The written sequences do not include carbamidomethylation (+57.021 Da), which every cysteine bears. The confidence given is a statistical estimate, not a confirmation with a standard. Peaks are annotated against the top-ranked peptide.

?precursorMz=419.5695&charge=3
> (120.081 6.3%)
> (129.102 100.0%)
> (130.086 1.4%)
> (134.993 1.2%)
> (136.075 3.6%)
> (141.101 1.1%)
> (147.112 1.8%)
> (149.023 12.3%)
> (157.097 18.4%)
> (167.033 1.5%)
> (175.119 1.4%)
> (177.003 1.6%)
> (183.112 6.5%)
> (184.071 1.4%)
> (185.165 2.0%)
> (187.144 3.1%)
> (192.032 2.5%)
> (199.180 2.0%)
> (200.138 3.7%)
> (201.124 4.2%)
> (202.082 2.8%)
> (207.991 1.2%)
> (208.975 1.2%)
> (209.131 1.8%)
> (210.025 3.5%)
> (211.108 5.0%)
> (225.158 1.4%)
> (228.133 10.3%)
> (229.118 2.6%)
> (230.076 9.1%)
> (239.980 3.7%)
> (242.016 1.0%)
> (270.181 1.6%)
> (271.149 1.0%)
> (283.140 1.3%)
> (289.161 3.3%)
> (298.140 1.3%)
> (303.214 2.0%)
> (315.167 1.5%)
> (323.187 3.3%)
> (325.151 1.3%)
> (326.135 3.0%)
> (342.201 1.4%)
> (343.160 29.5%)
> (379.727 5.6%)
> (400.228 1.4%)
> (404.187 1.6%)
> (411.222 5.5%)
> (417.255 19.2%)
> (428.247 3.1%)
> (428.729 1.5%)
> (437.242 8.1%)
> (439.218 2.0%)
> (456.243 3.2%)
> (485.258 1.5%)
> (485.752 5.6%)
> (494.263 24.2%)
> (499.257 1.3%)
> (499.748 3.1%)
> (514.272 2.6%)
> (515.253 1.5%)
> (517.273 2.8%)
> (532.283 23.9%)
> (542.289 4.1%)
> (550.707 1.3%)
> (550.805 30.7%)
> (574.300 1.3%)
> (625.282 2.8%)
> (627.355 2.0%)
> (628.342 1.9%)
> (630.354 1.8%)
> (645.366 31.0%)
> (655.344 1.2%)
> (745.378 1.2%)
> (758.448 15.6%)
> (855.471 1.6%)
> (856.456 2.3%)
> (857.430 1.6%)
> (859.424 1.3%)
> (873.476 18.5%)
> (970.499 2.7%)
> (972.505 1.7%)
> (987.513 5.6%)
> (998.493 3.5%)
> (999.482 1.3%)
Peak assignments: 129.10 -> a2, 645.37 -> y5, 550.81 -> y9++, 343.16 -> internal LND, 494.26 -> y8++, 532.28 -> y4, 417.26 -> y3, 873.48 -> y7, 157.10 -> b2, 758.45 -> y6, 228.13 -> internal LN, 230.08 -> internal ND, 437.24 -> y7++, 379.73 -> y6++, 987.51 -> y8, 485.75 -> y8-NH3++, 201.12 -> internal DL-CO, 542.29 -> y9-NH3++, 200.14 -> internal LN-CO, 323.19 -> y5++, 456.24 -> internal LNDL, 202.08 -> internal ND-CO, 970.50 -> y8-NH3, 514.27 -> y4-H2O, 229.12 -> internal DL, 856.46 -> y7-NH3, 303.21 -> y2, 627.36 -> y5-H2O, 628.34 -> y5-NH3, 147.11 -> y1, 209.13 -> y3++, 270.18 -> b3, 855.47 -> y7-H2O, 515.25 -> y4-NH3, 428.73 -> y7-NH3++, 485.26 -> y8-H2O++, 342.20 -> internal DLL, 400.23 -> y3-NH3, 130.09 -> y1-NH3, 499.26 -> internal LDNR, 271.15 -> internal NR
Possible identities:
1) GVLNDLLDNRK | near certain
Modified residues: none
Elemental formula: C53H93N17O18
Calculated mass: 1255.6884 Da
Share of listed intensity explained: 78%
Cleavages seen: 9 of 10
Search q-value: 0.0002
Observed mass: 1255.687 Da
Residues whose order the peaks leave open: G1-V2

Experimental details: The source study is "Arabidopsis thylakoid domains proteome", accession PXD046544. In terms of species, the sample is from Arabidopsis thaliana. Peptides were produced with trypsin as the protease. Instrument: Q Exactive, HCD.